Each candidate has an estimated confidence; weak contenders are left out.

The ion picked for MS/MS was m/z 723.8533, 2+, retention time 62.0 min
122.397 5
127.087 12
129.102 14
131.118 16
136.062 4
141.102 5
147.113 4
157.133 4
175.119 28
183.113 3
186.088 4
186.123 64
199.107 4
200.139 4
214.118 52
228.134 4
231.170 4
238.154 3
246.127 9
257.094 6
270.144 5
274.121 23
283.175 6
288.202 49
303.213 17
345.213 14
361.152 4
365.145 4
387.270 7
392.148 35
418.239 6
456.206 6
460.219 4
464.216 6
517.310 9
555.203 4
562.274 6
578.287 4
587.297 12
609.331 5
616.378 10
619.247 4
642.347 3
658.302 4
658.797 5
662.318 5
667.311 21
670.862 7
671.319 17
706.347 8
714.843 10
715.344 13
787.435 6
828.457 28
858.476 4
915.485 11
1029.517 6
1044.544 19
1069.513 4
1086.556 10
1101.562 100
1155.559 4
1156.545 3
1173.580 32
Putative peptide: LC(+57.02)SGNSPDVVDRK [99%]
Intensity explained: 33% | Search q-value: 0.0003 | Measured neutral mass: 1445.692 Da | Termini: one end was not made by the enzyme | Order not fixed by the main ion series: P7-D8
Fragment annotation: y1-18 129.102, y1 147.113, a2 246.127, b2 274.121, y2 303.213, b3 361.152, y3 418.239, y4 517.310, y11-18^2 578.287, y11^2 587.297, y5 616.378, b6 619.247, y12-18^2 658.302, y12-17^2 658.797, y12^2 667.311, precursor-18^2 714.843, precursor-17^2 715.344, y7 828.457, y8 915.485, y9 1029.517, y10-17 1069.513, y10 1086.556, y11-18 1155.559, y11-17 1156.545, y11 1173.580

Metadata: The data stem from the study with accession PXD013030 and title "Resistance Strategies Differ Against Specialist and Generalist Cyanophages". Recorded for this sample: organism: Synechococcus; treatment: cyanophage infection. Digestion enzyme: trypsin. The fragmentation method was HCD, and the measurements were made on Q Exactive.